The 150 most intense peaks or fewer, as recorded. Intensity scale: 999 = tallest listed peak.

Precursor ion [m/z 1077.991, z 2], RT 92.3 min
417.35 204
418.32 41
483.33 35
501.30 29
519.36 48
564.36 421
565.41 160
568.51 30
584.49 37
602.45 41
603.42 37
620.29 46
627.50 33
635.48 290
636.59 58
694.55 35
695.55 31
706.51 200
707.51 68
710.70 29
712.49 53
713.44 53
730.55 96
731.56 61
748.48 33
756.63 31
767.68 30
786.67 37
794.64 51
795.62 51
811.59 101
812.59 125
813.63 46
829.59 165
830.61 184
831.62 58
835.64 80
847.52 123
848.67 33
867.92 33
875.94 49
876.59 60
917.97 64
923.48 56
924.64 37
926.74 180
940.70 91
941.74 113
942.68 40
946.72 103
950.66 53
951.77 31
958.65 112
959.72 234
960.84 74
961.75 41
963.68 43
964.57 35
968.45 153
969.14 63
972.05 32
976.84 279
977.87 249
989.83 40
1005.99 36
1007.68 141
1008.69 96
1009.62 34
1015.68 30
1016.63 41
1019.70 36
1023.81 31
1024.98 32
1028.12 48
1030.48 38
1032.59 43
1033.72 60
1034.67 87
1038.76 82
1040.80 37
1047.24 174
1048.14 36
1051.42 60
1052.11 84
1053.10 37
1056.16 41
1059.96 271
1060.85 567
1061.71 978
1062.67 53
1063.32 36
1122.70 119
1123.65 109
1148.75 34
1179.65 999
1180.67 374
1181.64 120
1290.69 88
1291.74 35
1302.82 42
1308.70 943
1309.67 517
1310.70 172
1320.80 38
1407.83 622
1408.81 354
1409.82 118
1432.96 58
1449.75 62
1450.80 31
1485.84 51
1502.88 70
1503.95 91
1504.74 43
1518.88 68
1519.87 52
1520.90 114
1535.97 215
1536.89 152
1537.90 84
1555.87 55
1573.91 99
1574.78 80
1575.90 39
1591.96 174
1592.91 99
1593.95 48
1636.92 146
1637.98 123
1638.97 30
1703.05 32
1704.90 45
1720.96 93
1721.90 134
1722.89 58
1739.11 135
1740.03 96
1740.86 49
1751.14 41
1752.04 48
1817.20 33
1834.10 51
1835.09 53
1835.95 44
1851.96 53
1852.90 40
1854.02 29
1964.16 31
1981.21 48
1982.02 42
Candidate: TTTTNTQVEGDD[+57.0215]EAAFLER [50%]; TTTTNTQVEGD[+57.0215]DEAAFLER [15%]; TTTTNTQVEGDDE[+57.0215]AAFLER [10%]
These differ only in where the modification sits.
Measured neutral mass: 2153.967 Da
Marked peaks (first sequence):
1179.65 y10
1308.70 y11
1407.83 y12
1309.67 y11 isotope
564.36 y4
1180.67 y10 isotope
1408.81 y12 isotope
635.48 y5
417.35 y3
706.51 y6
830.61 b8-NH3
926.74 y16++
829.59 b8-H2O
565.41 y4 isotope
1636.92 y14
1007.68 y8
1721.90 b16-NH3
847.52 b8
1637.98 y14 isotope
1122.70 y9
1520.90 b14
958.65 b9-H2O
1008.69 y8 isotope
730.55 b7-H2O
1290.69 y11-H2O
835.64 y7
1518.88 y13-NH3
707.51 y6 isotope
1449.75 b13
1033.72 b10
831.62 b8-NH3 isotope
636.59 y5 isotope
1722.89 b16-NH3 isotope
1519.87 y13-NH3 isotope
519.36 b5
1016.63 b10-NH3
602.45 b6-H2O
418.32 y3 isotope
1320.80 b12
1148.75 b11
748.48 b7
848.67 b8 isotope
1450.80 b13 isotope
501.30 b5-H2O

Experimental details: The sample originates from Homo sapiens. The study compares the proteome of ruptured (ulcerated) regions of human carotid atherosclerotic plaques with stable plaque tissue from the same specimens, using the PROTOMAP approach. The sample: material: carotid atherosclerotic plaque tissue; clinical group: carotid atherosclerosis; method: SDS-PAGE in-gel tryptic digest, label-free LC-MS/MS; fraction: gel band 4. Peptides were produced with trypsin as the protease. Precursors were fragmented using CID. Expect fragment mass errors of up to 0.5 m/z.